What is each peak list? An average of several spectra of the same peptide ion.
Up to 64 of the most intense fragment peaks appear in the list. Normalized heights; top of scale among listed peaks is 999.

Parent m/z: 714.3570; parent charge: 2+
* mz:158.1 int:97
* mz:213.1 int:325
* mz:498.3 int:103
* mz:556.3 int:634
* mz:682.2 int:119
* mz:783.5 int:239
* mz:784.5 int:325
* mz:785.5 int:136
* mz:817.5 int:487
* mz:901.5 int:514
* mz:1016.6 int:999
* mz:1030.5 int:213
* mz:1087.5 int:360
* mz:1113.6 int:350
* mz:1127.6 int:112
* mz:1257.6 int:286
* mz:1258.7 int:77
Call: GLLGGEAWSSWHK
Probability: 90%
Molecular formula: C66H94N18O18
Calculated monoisotopic mass: 1426.6993 Da
Order not fixed by the main ion series: G1-L2, L3-G4, A7-W8, S9-K13
Annotation:
mz,ion
784.5,b8
785.5,b8 isotope
901.5,y7
1030.5,y8
1087.5,y9
1127.6,y10-NH3 or b11-NH3
1257.6,y11
1258.7,y11 isotope

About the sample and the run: The sample under study is from Escherichia coli. Fragmentation by HCD. Fragment tolerance: 0.5 m/z.